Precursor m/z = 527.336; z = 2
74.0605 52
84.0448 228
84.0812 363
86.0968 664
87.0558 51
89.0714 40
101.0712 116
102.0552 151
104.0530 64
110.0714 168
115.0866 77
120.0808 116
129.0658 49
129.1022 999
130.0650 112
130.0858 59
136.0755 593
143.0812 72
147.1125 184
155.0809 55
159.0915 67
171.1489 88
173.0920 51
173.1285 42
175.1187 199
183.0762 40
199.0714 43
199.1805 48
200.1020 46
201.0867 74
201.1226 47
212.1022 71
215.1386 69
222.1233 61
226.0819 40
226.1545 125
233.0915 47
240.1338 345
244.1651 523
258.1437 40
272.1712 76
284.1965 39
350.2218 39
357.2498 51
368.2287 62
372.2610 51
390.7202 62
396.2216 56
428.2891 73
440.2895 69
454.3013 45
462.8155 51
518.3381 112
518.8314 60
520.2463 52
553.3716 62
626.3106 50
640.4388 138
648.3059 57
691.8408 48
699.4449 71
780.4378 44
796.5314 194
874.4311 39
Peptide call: EKGVLVALPK
ID confidence: 0.99
Formula: C49H88N12O13 | Monoisotopic mass: 1052.6594 Da | Explained intensity: 55% | Backbone bonds with an ion: 7 of 9 | Precursor neutral mass: 1052.657 Da
Assigned peaks:
74.0605 52 n/a
84.0448 228 immonium E-H2O
84.0812 363 immonium K-NH3
86.0968 664 immonium L/I
87.0558 51 n/a
89.0714 40 n/a
101.0712 116 n/a
102.0552 151 a1
104.0530 64 n/a
110.0714 168 n/a
115.0866 77 n/a
120.0808 116 n/a
129.0658 49 n/a
129.1022 999 y1-H2O
130.0650 112 n/a
130.0858 59 y1-NH3
136.0755 593 n/a
143.0812 72 n/a
147.1125 184 y1
155.0809 55 n/a
159.0915 67 n/a
171.1489 88 n/a
173.0920 51 n/a
173.1285 42 n/a
175.1187 199 n/a
183.0762 40 n/a
199.0714 43 n/a
199.1805 48 n/a
200.1020 46 n/a
201.0867 74 n/a
201.1226 47 n/a
212.1022 71 n/a
215.1386 69 n/a
222.1233 61 n/a
226.0819 40 n/a
226.1545 125 y2-H2O
233.0915 47 n/a
240.1338 345 b2-H2O
244.1651 523 y2
258.1437 40 b2
272.1712 76 n/a
284.1965 39 internal LVA
350.2218 39 n/a
357.2498 51 y3
368.2287 62 n/a
372.2610 51 n/a
390.7202 62 n/a
396.2216 56 b4-H2O
428.2891 73 y4
440.2895 69 n/a
454.3013 45 y9-NH3^2+
462.8155 51 y9^2+
518.3381 112 n/a
518.8314 60 n/a
520.2463 52 n/a
553.3716 62 n/a
626.3106 50 n/a
640.4388 138 y6
648.3059 57 n/a
691.8408 48 n/a
699.4449 71 n/a
780.4378 44 n/a
796.5314 194 y8
874.4311 39 n/a

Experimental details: Organisms in this study: Homo sapiens and Mus musculus. Enzyme: trypsin. The spectra were recorded on Q Exactive.